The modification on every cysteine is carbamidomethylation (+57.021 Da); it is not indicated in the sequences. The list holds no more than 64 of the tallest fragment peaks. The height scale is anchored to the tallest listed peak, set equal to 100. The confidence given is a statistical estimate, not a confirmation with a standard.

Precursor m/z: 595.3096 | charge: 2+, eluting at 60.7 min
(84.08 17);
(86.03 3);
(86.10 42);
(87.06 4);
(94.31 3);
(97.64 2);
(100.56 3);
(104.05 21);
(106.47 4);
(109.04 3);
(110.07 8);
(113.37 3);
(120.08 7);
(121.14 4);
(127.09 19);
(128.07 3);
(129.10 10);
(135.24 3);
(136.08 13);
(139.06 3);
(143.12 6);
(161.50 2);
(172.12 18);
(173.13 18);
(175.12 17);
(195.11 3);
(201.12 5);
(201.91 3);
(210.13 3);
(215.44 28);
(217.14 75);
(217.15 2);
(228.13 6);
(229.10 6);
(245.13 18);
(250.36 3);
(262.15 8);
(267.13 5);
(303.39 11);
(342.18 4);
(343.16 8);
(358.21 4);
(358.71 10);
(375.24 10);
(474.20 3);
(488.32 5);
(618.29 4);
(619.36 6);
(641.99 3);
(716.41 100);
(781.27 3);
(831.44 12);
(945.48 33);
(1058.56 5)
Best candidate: MLNDPMIISR
Chance of being right: 99%
Intensity explained: 68%
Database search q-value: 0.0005
Measured neutral mass: 1188.605 Da
Peak annotations: 86.10 is immonium L/I; 87.06 is immonium N; 104.05 is immonium M; 173.13 is int IS-CO; 175.12 is y(1); 201.12 is int IS; 217.14 is a(2); 228.13 is int LN; 229.10 is int PM; 245.13 is b(2); 262.15 is y(2); 342.18 is int PMI; 343.16 is int LND; 358.21 is y(3)-NH3; 358.71 is y(6)²⁺; 375.24 is y(3); 474.20 is b(4); 488.32 is y(4); 619.36 is y(5); 716.41 is y(6); 831.44 is y(7); 945.48 is y(8); 1058.56 is y(9)

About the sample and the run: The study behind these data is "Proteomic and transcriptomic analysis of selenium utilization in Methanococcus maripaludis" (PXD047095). Sampled organism(s): Methanococcus maripaludis. Experimental condition: strain: JJ (DSM 2067); genome: CP026606; material: cells; medium: McSe medium. The peptides result from digestion with trypsin. Acquisition: HCD on Q Exactive.